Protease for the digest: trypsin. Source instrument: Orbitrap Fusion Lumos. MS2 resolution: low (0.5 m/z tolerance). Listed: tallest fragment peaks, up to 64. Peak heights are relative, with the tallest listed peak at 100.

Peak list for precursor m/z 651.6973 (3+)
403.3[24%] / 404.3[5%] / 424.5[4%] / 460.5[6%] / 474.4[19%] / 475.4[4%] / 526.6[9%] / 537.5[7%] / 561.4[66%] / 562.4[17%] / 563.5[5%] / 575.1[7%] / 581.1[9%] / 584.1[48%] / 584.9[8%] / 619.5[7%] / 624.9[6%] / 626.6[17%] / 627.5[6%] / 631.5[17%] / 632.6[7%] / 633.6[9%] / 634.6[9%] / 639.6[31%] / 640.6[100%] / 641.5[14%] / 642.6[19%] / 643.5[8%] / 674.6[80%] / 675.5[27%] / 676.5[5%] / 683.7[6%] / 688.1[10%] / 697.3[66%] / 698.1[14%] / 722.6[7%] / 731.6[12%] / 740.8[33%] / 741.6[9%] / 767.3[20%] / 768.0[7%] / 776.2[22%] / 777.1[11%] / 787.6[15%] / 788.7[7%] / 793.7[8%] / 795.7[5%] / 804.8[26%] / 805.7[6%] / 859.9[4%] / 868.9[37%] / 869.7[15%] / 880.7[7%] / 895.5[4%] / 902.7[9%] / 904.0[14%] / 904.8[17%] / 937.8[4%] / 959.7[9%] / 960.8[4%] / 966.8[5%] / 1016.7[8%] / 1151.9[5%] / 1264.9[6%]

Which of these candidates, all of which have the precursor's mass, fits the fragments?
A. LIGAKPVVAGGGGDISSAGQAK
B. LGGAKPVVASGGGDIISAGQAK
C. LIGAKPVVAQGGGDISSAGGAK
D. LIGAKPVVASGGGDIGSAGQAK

LGGAKPVVASGGGDIISAGQAK, option B.

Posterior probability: 0.99
Peak annotations:
- b15(2+), 640.6
- y7, 674.6
- b16(2+), 697.3
- y6, 561.4
- b14(2+), 584.1
- b20(2+), 868.9
- b17(2+), 740.8
- y7 iso1, 675.5
- b19(2+), 804.8
- y4, 403.3
- b18(2+), 776.2
- y5, 474.4
- y6 iso1, 562.4
- b15-18(2+), 631.5
- y8, 787.6
- b21(2+), 904.0
- b17-18(2+), 731.6
- b16-18(2+), 688.1
- y9, 902.7
- y10, 959.7
- b13(2+), 526.6
- y13(2+), 581.1
- b9, 793.7
- y11, 1016.7
- y8 iso1, 788.7
- b10, 880.7
- b8, 722.6
- b14-18(2+), 575.1
- y12(2+), 537.5
- b11-18(2+), 460.5
- y4 iso1, 404.3
- b19-18(2+), 795.7
- y5 iso1, 475.4
- y10 iso1, 960.8